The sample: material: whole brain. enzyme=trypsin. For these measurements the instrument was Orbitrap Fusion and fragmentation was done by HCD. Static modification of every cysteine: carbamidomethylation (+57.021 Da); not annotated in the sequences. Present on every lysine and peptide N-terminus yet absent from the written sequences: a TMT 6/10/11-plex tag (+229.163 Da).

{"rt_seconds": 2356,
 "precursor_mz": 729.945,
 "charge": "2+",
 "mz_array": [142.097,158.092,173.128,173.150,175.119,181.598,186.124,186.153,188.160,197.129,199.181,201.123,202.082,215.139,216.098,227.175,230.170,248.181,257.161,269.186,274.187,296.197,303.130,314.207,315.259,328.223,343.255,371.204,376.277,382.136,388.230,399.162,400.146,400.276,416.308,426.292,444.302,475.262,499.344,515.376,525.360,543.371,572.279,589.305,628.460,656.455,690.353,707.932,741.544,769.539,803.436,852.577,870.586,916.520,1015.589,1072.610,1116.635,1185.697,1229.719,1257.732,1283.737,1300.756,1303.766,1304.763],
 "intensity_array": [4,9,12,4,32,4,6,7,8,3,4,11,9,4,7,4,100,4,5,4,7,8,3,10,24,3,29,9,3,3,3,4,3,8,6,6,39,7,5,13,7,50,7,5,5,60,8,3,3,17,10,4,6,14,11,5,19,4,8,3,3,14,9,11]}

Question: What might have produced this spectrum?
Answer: LTVLITNSNVR
P(correct): 99%

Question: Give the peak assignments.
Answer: 158.09 [y1-17]; 173.13 [internal-TV-28]; 175.12 [y1]; 197.13 [internal-IT-18]; 199.18 [internal-LI-28]; 201.12 [internal-TV]; 202.08 [internal-NS]; 215.14 [internal-IT]; 216.10 [internal-TN]; 227.18 [internal-LI]; 230.17 [intact tag]; 257.16 [y2-17]; 274.19 [y2]; 296.20 [internal-TVL-18]; 303.13 [internal-TNS]; 314.21 [internal-TVL]; 315.26 [a1]; 328.22 [internal-LIT]; 343.26 [b1]; 371.20 [y3-17]; 388.23 [y3]; 416.31 [a2]; 426.29 [b2-18]; 444.30 [b2]; 475.26 [y4]; 515.38 [a3]; 525.36 [b3-18]; 543.37 [b3]; 572.28 [y5-17]; 589.31 [y5]; 628.46 [a4]; 656.46 [b4]; 690.35 [y6]; 741.54 [a5]; 769.54 [b5]; 803.44 [y7]; 852.58 [b6-18]; 870.59 [b6]; 916.52 [y8]; 1015.59 [y9]; 1116.64 [y10]; 1185.70 [b9]